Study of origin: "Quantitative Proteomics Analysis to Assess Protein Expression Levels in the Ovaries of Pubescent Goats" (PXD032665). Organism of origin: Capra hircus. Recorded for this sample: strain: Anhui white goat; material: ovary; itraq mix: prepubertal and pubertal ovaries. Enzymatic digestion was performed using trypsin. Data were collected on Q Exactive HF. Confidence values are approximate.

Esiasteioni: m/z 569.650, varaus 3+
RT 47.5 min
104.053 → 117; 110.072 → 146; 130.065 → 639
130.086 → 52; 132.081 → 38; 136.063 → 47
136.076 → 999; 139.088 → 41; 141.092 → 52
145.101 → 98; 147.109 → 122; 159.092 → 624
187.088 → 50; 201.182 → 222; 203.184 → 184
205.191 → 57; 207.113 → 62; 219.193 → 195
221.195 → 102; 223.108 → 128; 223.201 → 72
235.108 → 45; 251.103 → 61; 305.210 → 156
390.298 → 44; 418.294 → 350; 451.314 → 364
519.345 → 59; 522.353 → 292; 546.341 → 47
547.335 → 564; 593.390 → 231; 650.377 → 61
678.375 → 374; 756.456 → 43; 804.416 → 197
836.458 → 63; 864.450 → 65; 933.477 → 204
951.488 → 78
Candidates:
- (+304.21)-IEMWSYAAK(+304.21) (prob. 99%)
Monoisotopic mass: 1705.9323 Da; Backbone bonds with an ion: 8 of 8; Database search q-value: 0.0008; Neutral mass: 1705.928 Da; Residues the ladder does not order: none
Annotated peaks:
  451.314 y1
  522.353 y2
  593.390 y3
  756.456 y4
  418.294 b1
  547.335 b2
  678.375 b3
  864.450 b4
  951.488 b5
  933.477 b5-18
  390.298 a1
  519.345 a2
  650.377 a3
  836.458 a4
  207.113 internal YA-28
  223.108 internal SY-28
  235.108 internal YA
  251.103 internal SY
  104.053 immonium M
  136.076 immonium Y
  159.092 immonium W
  305.210 cleaved tag